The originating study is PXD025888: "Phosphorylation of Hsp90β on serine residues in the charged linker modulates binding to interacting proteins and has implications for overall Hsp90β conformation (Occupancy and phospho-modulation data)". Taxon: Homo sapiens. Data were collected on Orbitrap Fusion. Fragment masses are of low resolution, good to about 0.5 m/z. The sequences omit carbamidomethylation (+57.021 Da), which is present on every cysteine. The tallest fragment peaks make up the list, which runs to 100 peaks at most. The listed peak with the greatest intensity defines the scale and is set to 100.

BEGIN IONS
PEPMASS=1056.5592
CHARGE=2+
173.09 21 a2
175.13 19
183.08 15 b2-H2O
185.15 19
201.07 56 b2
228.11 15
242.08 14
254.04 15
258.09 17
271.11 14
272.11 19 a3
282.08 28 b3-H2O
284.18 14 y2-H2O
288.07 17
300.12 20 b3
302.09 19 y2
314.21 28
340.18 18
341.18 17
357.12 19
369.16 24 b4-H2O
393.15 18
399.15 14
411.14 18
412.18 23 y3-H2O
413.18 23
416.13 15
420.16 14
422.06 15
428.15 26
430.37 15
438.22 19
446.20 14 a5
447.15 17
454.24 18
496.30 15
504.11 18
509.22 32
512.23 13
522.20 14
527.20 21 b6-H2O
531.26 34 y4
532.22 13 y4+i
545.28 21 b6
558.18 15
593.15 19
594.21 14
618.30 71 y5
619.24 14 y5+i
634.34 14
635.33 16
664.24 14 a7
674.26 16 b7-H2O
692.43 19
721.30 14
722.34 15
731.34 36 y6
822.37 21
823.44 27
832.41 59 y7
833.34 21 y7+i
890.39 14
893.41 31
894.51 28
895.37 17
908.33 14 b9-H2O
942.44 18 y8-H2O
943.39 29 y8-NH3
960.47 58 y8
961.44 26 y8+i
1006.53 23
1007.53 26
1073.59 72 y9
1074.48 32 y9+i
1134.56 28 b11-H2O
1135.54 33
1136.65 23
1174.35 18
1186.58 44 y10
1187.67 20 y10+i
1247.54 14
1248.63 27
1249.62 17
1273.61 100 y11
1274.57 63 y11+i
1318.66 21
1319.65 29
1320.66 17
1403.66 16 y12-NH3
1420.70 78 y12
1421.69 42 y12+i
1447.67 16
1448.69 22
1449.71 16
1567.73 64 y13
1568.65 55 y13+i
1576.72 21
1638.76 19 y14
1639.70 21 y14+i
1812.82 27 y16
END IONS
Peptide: EAVSSAFFSLLQTLSTQFK[Label:13C(6)15N(2)]
Conf.: 99%
Formula: C91[13C]6H150N20[15N]2O30 | Monoisotopic mass: 2111.1030 Da | Mass error: +0.4 ppm | Share of listed intensity explained: 56% | Organism: Homo sapiens | Precursor neutral mass: 2111.104 Da | Residues the ladder does not order: E1-A2, T16-Q17, F18-K19